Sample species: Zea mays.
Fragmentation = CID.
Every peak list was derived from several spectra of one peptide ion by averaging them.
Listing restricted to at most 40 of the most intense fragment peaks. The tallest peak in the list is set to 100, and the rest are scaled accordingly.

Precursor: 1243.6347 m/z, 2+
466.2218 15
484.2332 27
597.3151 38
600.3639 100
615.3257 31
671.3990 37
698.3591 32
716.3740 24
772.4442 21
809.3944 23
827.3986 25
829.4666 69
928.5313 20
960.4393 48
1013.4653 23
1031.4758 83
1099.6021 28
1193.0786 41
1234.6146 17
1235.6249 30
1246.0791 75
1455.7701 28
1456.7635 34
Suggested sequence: DAITTLTEDAPSTAGNVGTAPLATAK
Certainty: good
Other possibilities: none in contention
Modifications: none; Chemical formula: C105H176N28O41; Explained intensity: 79%; Backbone bonds with an ion: 10 of 25; Residues the ladder does not order: D1-L6, E8-D9, P11-A14, G15-N16, P21-K26
Peak assignments: 484.2332 [b5-H2O+], 597.3151 [b6-H2O+], 600.3639 [y6+], 615.3257 [b6+], 671.3990 [y7+], 698.3591 [b7-H2O+], 716.3740 [b7+], 772.4442 [y8+], 827.3986 [b8-H2O+], 829.4666 [y9+], 928.5313 [y10+], 960.4393 [b9+], 1013.4653 [b10-H2O+], 1031.4758 [b10+], 1099.6021 [y12+], 1234.6146 [p-H2O++], 1455.7701 [y16+], 1456.7635 [y16+ isotope]